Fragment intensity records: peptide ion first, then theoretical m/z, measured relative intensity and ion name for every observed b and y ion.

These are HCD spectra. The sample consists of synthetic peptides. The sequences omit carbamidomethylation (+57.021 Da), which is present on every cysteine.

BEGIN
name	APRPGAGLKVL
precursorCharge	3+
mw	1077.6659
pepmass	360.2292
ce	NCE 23
M/Z & intensity & label \\
132.102 & 7 & y1 \\
169.097 & 1 & b2 \\
231.170 & 7 & y2 \\
240.140 & 5 & b5^2+ \\
265.189 & 2 & y5^2+ \\
275.658 & 3 & b6^2+ \\
300.708 & 1 & y6^2+ \\
304.169 & 2 & b7^2+ \\
325.198 & 3 & b3 \\
359.265 & 8 & y3 \\
360.711 & 2 & b8^2+ \\
377.745 & 5 & y8^2+ \\
455.795 & 15 & y9^2+ \\
472.349 & 3 & y4 \\
474.293 & 7 & b10^2+ \\
479.272 & 15 & b5 \\
504.322 & 100 & y10^2+ \\
529.371 & 9 & y5 \\
550.310 & 5 & b6 \\
607.331 & 3 & b7 \\
657.429 & 1 & y7 \\
720.415 & 5 & b8 \\
754.482 & 2 & y8 \\
END

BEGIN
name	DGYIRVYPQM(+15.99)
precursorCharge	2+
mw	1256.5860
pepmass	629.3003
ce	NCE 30
M/Z & intensity & label \\
166.053 & 36 & y1 \\
294.112 & 7 & y2 \\
336.119 & 8 & b3 \\
391.165 & 79 & y3 \\
434.222 & 4 & b7^2+ \\
482.748 & 6 & b8^2+ \\
554.228 & 8 & y4 \\
605.304 & 15 & b5 \\
704.373 & 18 & b6 \\
809.397 & 8 & y6 \\
867.436 & 100 & b7 \\
922.482 & 7 & y7 \\
1092.547 & 29 & b9 \\
END

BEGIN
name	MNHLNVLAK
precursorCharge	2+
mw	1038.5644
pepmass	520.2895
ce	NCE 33
M/Z & intensity & label \\
147.113 & 52 & y1 \\
218.150 & 60 & y2 \\
246.091 & 13 & b2 \\
305.642 & 2 & b5^2+ \\
331.234 & 17 & y3 \\
355.176 & 2 & b6^2+ \\
383.150 & 39 & b3 \\
397.748 & 100 & y7^2+ \\
430.302 & 6 & y4 \\
454.769 & 38 & y8^2+ \\
496.234 & 11 & b4 \\
544.345 & 28 & y5 \\
610.277 & 18 & b5 \\
657.429 & 43 & y6 \\
709.345 & 39 & b6 \\
794.488 & 32 & y7 \\
822.429 & 12 & b7 \\
893.466 & 6 & b8 \\
908.531 & 10 & y8 \\
END

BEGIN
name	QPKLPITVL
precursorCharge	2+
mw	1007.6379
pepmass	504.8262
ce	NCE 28
M/Z & intensity & label \\
132.102 & 59 & y1 \\
231.170 & 100 & y2 \\
332.218 & 11 & y3 \\
354.214 & 1 & b3 \\
389.745 & 11 & b7^2+ \\
439.279 & 8 & b8^2+ \\
467.298 & 8 & b4 \\
542.355 & 7 & y5 \\
564.350 & 3 & b5 \\
677.434 & 14 & b6 \\
778.482 & 45 & b7 \\
783.534 & 3 & y7 \\
877.551 & 9 & b8 \\
880.587 & 3 & y8 \\
END

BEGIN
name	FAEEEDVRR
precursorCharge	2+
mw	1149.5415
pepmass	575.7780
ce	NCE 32
M/Z & intensity & label \\
175.119 & 100 & y1 \\
219.113 & 92 & b2 \\
273.161 & 16 & y4^2+ \\
331.220 & 5 & y2 \\
337.683 & 41 & y5^2+ \\
348.155 & 32 & b3 \\
402.204 & 76 & y6^2+ \\
430.288 & 69 & y3 \\
466.725 & 53 & y7^2+ \\
477.198 & 14 & b4 \\
502.244 & 79 & y8^2+ \\
545.315 & 19 & y4 \\
606.241 & 5 & b5 \\
674.358 & 13 & y5 \\
721.268 & 15 & b6 \\
803.401 & 12 & y6 \\
820.336 & 1 & b7 \\
932.443 & 16 & y7 \\
976.437 & 28 & b8 \\
1003.480 & 6 & y8 \\
END

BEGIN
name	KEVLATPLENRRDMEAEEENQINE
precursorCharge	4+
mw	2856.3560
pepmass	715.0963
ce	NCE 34
M/Z & intensity & label \\
148.060 & 48 & y1 \\
258.145 & 22 & b2 \\
262.103 & 100 & y2 \\
357.213 & 20 & b3 \\
375.187 & 10 & y3 \\
470.297 & 14 & b4 \\
541.334 & 14 & b5 \\
618.656 & 11 & b16^3+ \\
642.382 & 5 & b6 \\
661.670 & 22 & b17^3+ \\
704.685 & 29 & b18^3+ \\
747.699 & 51 & b19^3+ \\
761.920 & 8 & b13^2+ \\
785.713 & 54 & b20^3+ \\
828.399 & 33 & b21^3+ \\
1056.523 & 9 & b18^2+ \\
1121.044 & 15 & b19^2+ \\
1178.066 & 34 & b20^2+ \\
1242.095 & 10 & b21^2+ \\
END

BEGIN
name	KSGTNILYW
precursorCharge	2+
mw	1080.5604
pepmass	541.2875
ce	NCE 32
M/Z & intensity & label \\
205.097 & 100 & y1 \\
216.134 & 1 & b2 \\
301.169 & 1 & b6^2+ \\
368.160 & 65 & y2 \\
374.203 & 3 & b4 \\
488.246 & 20 & b5 \\
601.330 & 74 & b6 \\
708.372 & 2 & y5 \\
714.414 & 70 & b7 \\
877.478 & 38 & b8 \\
END

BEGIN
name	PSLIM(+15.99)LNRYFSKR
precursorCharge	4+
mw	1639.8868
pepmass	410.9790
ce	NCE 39
M/Z & intensity & label \\
175.119 & 100 & y1 \\
185.092 & 37 & b2 \\
195.627 & 1 & y3^2+ \\
269.161 & 3 & y4^2+ \\
298.176 & 56 & b3 \\
303.214 & 13 & y2 \\
390.246 & 32 & y3 \\
411.260 & 29 & b4 \\
428.743 & 9 & y6^2+ \\
471.266 & 2 & b8^2+ \\
485.764 & 41 & y7^2+ \\
486.275 & 21 & y11^3+ \\
537.314 & 19 & y4 \\
542.307 & 55 & y8^2+ \\
558.296 & 4 & b5 \\
615.824 & 12 & y9^2+ \\
672.366 & 7 & y10^2+ \\
700.378 & 19 & y5 \\
END